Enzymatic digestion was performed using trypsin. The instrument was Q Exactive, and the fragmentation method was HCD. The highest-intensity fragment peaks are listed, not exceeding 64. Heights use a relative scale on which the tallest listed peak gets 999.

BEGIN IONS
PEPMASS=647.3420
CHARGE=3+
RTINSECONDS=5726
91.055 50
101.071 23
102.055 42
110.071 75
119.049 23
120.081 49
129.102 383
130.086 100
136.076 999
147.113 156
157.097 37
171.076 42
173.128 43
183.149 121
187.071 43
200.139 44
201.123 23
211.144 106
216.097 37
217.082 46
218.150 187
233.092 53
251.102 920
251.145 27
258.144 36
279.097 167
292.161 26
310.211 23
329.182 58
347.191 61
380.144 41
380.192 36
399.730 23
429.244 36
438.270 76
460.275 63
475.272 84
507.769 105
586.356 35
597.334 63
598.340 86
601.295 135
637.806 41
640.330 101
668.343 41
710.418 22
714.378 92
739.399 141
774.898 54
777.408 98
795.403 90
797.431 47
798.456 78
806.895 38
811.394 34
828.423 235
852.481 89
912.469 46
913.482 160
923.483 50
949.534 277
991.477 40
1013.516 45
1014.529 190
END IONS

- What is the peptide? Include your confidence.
  KSGGVGDLNYPLVSDYKK (confidence 99%)

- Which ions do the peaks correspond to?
  129.10 y(1)-H2O | 130.09 y(1)-NH3 | 136.08 Y immonium | 147.11 y(1) | 310.21 int. PLV | 429.24 b(5) | 438.27 y(3) | 475.27 y(8)²⁺ | 601.30 b(7) | 640.33 y(5) | 714.38 b(8) | 739.40 y(6) | 811.39 b(9)-NH3 | 828.42 b(9) | 852.48 y(7) | 949.53 y(8) | 991.48 b(10)
Probable co-eluting peptide: DYTDSLHLEAK, charge 2, m/z 646.31; its peaks: 218.15 y(2) | 279.10 b(2) | 347.19 y(3) | 380.14 b(3) | 460.28 y(4) | 597.33 y(5) | 710.42 y(6)